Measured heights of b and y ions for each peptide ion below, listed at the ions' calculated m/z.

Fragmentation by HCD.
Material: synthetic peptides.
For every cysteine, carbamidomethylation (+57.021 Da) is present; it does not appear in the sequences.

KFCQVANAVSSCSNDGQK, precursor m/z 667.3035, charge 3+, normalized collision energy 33
147.113 18 y1
275.171 6 y2
332.193 28 y3
367.686 10 b6^2
404.666 8 y7^2
424.708 5 b7^2
447.220 11 y4
460.226 36 b8^2
561.263 11 y5
564.260 8 b4
648.295 28 y6
663.328 26 b5
734.365 23 b6
808.325 25 y7
848.408 37 b7
895.357 33 y8
919.445 48 b8
982.389 100 y9
1018.514 7 b9
1081.458 11 y10

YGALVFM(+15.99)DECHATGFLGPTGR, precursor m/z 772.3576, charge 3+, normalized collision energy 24
175.119 1 y1
221.092 30 b2
232.140 2 y2
292.129 68 b3
300.677 1 y6^2
405.213 34 b4
430.241 6 y4
487.262 21 y5
488.764 1 y10^2
504.282 22 b5
557.294 3 y11^2
600.346 9 y6
637.309 3 y12^2
651.350 3 b6
670.276 2 b11^2
701.830 4 y13^2
705.794 2 b12^2
747.415 3 y7
756.318 3 b13^2
759.344 11 y14^2
784.829 1 b14^2
798.385 1 b7
804.436 11 y8
832.861 21 y15^2
858.363 2 b15^2
905.484 10 y9
906.396 100 y16^2
913.412 1 b8
914.905 2 b16^2
943.416 1 b17^2
955.930 60 y17^2
976.521 5 y10
1012.472 16 y18^2
1047.990 5 y19^2
1076.501 9 y20^2
1113.580 1 y11
1273.611 1 y12

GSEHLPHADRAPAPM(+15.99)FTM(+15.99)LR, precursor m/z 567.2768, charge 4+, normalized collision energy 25
145.061 9 b2
175.119 9 y1
379.683 47 b7^2
411.162 7 b4
415.201 10 b8^2
415.699 4 y6^2
435.238 5 y3
447.222 21 b13^3
464.225 83 y7^2
479.573 8 b14^3
479.904 6 y12^3
524.246 17 b5
528.584 72 b15^3
536.286 28 y4
548.270 19 y9^2
549.269 27 y14^3
577.607 7 b16^3
581.620 18 y15^3
619.315 20 y16^3
661.839 12 y11^2
665.001 33 y17^3
670.329 100 b13^2
683.354 42 y5
708.016 30 y18^3
719.352 15 y12^2
754.871 47 y13^2
792.373 11 b15^2
830.390 9 y6
871.927 11 y15^2